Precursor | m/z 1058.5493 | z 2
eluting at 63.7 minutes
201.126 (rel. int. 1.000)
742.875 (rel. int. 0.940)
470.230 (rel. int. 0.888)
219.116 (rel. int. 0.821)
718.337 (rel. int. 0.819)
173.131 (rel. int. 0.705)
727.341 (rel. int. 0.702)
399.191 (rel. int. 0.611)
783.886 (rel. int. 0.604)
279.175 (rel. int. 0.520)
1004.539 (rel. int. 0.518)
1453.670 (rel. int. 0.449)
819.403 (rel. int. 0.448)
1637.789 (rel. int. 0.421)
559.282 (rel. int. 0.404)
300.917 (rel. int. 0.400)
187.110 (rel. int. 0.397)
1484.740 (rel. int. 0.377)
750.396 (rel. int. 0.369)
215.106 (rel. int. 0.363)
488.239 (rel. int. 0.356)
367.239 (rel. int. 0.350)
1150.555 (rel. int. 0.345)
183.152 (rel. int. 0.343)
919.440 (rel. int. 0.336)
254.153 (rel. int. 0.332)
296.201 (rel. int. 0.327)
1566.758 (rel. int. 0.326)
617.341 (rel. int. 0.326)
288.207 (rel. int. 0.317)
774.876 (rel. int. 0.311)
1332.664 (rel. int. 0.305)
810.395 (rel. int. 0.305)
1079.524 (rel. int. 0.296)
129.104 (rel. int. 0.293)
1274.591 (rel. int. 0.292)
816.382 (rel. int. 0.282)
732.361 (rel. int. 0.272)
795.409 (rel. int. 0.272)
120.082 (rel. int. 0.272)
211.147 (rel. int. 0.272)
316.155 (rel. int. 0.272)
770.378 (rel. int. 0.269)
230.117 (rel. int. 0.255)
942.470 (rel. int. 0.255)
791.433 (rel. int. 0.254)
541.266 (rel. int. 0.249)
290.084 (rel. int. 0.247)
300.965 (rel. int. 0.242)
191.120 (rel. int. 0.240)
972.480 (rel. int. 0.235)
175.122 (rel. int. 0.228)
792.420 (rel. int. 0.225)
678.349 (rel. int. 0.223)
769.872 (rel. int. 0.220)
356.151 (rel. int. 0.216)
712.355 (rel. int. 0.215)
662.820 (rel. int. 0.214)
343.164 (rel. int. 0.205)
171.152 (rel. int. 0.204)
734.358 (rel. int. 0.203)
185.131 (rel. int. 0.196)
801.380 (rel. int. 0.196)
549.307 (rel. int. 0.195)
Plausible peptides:
  DVTTAAQEGVHQSELALSIF - firm
Mods: none
Elemental formula: C92H146N24O33
Calculated mass: 2115.0484 Da
Precursor mass error: +16.8 ppm
Backbone bonds with an ion: 11 of 19
Protein match: Acetate kinase (ackA, A0A1D2LLN0)
Taxon: Brochothrix thermosphacta
Peptide ends: one end was not made by the enzyme
Ion assignments: 201.126: internal VT; 470.230: b5-H2O; 718.337: b14-H2O^2+; 173.131: internal VT-CO; 727.341: b14^2+; 399.191: b4-H2O; 783.886: b15^2+; 279.175: y2; 1453.670: b14; 819.403: b16^2+; 1637.789: b16; 559.282: b6; 187.110: a2; 215.106: b2; 488.239: b5; 1566.758: b15; 774.876: b15-H2O^2+; 810.395: b16-H2O^2+; 816.382: b8; 120.082: imm F; 316.155: b3; 541.266: b6-H2O; 972.480: b10; 662.820: b13^2+; 185.131: internal LA

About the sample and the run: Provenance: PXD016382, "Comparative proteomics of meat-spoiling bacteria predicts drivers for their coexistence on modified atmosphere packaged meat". Enzyme used for proteolysis: trypsin. The peptide ions were fragmented by HCD; the mass spectrometer was Q Exactive HF-X.